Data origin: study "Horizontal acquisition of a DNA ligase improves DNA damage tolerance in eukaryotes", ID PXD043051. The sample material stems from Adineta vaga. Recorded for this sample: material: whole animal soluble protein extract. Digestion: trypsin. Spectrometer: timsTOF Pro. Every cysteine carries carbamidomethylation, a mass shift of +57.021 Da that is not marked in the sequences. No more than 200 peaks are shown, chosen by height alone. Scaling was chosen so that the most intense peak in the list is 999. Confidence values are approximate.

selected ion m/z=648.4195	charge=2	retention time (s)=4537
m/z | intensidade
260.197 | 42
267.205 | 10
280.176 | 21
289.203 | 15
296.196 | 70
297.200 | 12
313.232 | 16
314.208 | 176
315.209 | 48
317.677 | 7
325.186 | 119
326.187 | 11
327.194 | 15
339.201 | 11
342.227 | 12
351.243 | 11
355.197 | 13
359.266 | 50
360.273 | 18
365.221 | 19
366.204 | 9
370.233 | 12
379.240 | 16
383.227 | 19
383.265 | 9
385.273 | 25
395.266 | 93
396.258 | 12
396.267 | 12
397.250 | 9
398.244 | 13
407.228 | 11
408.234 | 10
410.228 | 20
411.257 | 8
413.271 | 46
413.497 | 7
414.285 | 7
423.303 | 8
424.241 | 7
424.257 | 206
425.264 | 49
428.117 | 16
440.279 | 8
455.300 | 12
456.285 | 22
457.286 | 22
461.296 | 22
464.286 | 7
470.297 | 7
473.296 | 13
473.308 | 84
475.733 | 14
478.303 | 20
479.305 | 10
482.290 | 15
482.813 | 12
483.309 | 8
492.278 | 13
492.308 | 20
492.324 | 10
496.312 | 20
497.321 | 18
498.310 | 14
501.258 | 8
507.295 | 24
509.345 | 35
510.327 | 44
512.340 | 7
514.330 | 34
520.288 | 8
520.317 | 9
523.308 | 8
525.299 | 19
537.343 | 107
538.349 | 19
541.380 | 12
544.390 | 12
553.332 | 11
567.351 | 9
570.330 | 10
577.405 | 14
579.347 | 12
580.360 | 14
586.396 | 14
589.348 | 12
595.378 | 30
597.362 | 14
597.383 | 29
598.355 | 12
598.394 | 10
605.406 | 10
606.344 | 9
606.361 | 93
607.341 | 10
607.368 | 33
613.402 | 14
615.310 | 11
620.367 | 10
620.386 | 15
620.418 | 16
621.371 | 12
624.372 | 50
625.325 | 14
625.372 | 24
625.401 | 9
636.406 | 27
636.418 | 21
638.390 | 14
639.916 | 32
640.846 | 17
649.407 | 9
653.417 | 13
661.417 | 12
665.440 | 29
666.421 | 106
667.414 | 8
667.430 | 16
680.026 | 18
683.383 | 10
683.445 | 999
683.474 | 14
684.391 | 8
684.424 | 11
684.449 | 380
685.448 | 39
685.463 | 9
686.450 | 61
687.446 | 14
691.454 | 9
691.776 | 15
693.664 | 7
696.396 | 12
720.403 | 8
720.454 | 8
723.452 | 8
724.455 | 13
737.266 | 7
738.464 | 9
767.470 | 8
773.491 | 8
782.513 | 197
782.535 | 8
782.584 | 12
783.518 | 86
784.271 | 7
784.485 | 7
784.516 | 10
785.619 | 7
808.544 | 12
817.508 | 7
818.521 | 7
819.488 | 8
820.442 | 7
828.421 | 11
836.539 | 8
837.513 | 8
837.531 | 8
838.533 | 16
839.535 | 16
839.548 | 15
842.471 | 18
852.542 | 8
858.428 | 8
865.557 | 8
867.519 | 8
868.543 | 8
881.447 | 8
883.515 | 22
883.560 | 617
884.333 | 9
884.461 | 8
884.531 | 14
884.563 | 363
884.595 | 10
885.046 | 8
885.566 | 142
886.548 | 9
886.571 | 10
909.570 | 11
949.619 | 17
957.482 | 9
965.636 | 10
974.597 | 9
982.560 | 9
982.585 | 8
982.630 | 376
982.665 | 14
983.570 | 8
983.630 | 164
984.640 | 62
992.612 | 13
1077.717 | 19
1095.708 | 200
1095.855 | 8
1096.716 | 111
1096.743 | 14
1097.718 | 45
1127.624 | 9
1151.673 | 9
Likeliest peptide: TVLVTVPLNVLK - very strong, 99%
Modified residues: none; Elemental formula: C61H110N14O16; Calculated mass: 1294.8224 Da; Intensity explained: 58%; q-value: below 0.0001
Identified fragments: [(260.197, "y2"), (296.196, "b3-H2O"), (297.200, "b3-H2O+i"), (314.208, "b3"), (315.209, "b3+i"), (325.186, "internal PLN"), (326.187, "internal PLN+i"), (342.227, "y6^2"), (359.266, "y3"), (395.266, "b4-H2O"), (396.267, "b4-H2O+i"), (411.257, "internal TVPL"), (413.271, "b4"), (424.257, "internal VPLN"), (425.264, "internal VPLN+i"), (455.300, "y4-H2O"), (456.285, "y4-NH3"), (473.308, "y4"), (482.813, "y9-H2O^2"), (483.309, "y9-NH3^2"), (496.312, "b5-H2O"), (514.330, "b5"), (537.343, "internal PLNVL"), (538.349, "internal PLNVL+i"), (586.396, "y5"), (595.378, "b6-H2O"), (666.421, "y6-NH3"), (667.430, "y6-NH3+i"), (683.445, "y6"), (782.513, "y7"), (783.518, "y7+i"), (784.516, "y7+2i"), (865.557, "y8-H2O"), (883.560, "y8"), (982.630, "y9"), (983.630, "y9+i"), (984.640, "y9+2i"), (1095.708, "y10"), (1096.716, "y10+i"), (1097.718, "y10+2i")]